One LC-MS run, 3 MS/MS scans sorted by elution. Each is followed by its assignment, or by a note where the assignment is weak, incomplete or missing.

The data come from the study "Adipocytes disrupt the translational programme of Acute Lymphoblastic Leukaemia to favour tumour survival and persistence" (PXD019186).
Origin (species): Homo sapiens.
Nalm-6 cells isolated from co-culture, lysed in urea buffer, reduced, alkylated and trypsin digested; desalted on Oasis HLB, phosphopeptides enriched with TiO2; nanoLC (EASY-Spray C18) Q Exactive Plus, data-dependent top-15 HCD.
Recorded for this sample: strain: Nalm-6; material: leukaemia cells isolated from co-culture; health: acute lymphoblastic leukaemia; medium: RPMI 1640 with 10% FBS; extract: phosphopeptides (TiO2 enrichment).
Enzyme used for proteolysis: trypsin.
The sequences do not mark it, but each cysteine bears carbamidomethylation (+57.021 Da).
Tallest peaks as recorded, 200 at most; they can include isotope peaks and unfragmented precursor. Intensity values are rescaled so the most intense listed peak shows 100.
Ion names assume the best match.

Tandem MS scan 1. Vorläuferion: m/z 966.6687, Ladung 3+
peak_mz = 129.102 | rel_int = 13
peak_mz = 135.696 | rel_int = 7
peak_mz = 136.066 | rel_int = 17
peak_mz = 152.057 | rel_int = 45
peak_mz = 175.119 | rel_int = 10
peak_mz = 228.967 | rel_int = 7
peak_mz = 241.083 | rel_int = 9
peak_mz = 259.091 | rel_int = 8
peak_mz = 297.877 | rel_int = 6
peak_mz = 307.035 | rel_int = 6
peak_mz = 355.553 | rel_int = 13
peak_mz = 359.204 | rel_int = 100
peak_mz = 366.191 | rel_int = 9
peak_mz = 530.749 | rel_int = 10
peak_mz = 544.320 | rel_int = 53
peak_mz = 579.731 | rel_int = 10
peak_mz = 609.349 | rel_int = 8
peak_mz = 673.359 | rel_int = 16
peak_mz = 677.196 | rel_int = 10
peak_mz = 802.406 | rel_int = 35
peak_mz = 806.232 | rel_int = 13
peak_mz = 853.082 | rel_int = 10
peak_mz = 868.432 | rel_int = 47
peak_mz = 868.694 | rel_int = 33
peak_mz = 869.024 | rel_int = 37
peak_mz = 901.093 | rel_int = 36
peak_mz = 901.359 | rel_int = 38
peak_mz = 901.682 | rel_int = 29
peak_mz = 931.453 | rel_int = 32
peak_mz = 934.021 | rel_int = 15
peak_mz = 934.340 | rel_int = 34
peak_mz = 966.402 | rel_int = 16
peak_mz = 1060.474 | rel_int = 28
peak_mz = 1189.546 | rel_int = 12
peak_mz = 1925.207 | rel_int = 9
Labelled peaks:
m/z 175.119: y1
m/z 359.204: y3
m/z 544.320: y5
m/z 673.359: y6
m/z 802.406: y7
m/z 931.453: y8
m/z 530.749: y9 2+
m/z 241.083: internal-EE-H2O
m/z 259.091: internal-EE
Candidate: GRS(+79.97)TDEY(+79.97)S(+79.97)EADEEEEEEEGKPSR (prob. 0.35) / GRST(+79.97)DEY(+79.97)S(+79.97)EADEEEEEEEGKPSR (prob. 0.20) / GRS(+79.97)T(+79.97)DEYS(+79.97)EADEEEEEEEGKPSR (prob. 0.15) / GRS(+79.97)T(+79.97)DEY(+79.97)SEADEEEEEEEGKPSR (prob. 0.15)

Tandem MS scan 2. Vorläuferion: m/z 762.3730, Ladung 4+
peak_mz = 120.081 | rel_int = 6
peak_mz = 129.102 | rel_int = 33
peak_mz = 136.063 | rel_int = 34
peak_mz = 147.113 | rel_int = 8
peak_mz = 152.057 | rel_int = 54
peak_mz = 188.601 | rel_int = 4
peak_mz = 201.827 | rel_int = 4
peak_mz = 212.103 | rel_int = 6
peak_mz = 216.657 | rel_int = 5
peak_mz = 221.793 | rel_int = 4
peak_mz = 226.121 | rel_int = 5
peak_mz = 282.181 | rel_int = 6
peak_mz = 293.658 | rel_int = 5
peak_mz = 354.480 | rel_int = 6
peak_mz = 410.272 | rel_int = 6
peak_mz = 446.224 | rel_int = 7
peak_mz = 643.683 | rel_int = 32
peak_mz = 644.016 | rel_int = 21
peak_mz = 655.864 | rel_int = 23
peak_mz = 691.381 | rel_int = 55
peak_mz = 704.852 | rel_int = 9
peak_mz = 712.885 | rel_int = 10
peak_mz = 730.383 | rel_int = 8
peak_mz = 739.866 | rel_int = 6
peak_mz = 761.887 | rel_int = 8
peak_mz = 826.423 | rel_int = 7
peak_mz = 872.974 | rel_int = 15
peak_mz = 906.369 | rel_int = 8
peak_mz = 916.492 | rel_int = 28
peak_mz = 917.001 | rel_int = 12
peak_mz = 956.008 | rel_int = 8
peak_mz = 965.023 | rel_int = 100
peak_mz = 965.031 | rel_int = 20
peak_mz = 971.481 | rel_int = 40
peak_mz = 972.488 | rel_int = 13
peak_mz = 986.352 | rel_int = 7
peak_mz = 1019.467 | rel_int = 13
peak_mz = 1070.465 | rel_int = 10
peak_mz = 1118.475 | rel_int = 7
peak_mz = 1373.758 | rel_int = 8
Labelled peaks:
m/z 147.113: y1
m/z 1373.758: y13
m/z 872.974: y17 2+
m/z 916.492: y18 2+
m/z 965.023: y19 2+
m/z 643.683: y19 3+
m/z 129.102: y1-H2O
m/z 956.008: y19-H2O 2+
m/z 906.369: b8-H3PO4
m/z 986.352: b8-H2O
m/z 1019.467: b9-H3PO4
m/z 644.016: y19 3+ iso1
m/z 917.001: y18 2+ iso1
Candidate: KYS(+79.97)EVDDSLPSGGEKPSKNETGLLSSIK picked at isotope +1 (prob. 0.40) / KYSEVDDS(+79.97)LPSGGEKPSKNETGLLSSIK picked at isotope +1 (prob. 0.15)

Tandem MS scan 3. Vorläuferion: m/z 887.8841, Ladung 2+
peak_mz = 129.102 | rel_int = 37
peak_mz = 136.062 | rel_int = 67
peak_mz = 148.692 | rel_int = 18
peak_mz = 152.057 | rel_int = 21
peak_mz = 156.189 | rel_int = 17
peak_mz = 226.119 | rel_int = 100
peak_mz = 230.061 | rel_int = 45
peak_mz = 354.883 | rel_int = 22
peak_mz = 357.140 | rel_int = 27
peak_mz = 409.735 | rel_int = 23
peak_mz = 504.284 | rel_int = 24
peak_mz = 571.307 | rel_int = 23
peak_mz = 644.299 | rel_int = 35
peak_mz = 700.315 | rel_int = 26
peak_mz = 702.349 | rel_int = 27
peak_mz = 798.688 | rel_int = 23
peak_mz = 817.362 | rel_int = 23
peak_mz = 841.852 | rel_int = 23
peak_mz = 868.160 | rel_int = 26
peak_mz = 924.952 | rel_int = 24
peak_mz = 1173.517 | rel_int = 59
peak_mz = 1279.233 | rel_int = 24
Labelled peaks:
m/z 504.284: y4
m/z 571.307: b5
m/z 702.349: b6
m/z 817.362: b7
m/z 1173.517: b11-H3PO4
Candidate: KIEEAMDGSET(+79.97)PQLF (prob. 0.60) / KIEEAMDGS(+79.97)ETPQLF (prob. 0.30)